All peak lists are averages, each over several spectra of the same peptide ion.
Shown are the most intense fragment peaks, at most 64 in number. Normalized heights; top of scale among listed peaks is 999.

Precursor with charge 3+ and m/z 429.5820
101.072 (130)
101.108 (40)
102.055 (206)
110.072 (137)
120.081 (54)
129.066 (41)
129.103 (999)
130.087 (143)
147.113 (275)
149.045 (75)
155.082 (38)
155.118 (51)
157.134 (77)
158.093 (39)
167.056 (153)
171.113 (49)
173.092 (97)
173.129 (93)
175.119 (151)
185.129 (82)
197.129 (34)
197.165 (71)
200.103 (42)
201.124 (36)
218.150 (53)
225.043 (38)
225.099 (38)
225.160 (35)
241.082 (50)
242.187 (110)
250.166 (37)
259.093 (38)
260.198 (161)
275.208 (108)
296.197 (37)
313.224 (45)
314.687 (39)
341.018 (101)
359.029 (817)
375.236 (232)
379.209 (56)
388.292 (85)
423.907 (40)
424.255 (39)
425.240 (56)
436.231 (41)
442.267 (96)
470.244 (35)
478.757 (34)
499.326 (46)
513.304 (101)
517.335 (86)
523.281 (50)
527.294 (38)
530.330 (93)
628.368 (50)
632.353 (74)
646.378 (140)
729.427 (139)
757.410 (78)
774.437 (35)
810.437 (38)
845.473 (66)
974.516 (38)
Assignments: imm Q 101.072; a1 101.108; imm E 102.055; y1-H2O 129.103; y1-NH3 130.087; y1 147.113; b2-NH3 225.160; b2 242.187; y4-H2O 2+ 250.166; y2 275.208; b3-NH3 296.197; b3 313.224; y5-H2O 2+ 314.687; y6-NH3 2+ 379.209; y3 388.292; precursor-NH3 3+ 423.907; b4-H2O 424.255; b4-NH3 425.240; b4 442.267; y8-H2O 2+ 478.757; y4-H2O 499.326; b5 513.304; y4 517.335; y9 2+ 523.281; y5-H2O 628.368; y5 646.378; y6-NH3 757.410; y6 774.437; y7 845.473; y8 974.516
ID: KLAEAQEELKK
Match confidence: confident, 99%
Chemical formula: C56H99N15O19; Bond coverage: 9 of 10; Protein's organism: Escherichia coli; Stretches of unproven order: K1-L2

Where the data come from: The sample was taken from Escherichia coli. Fragmentation type: HCD.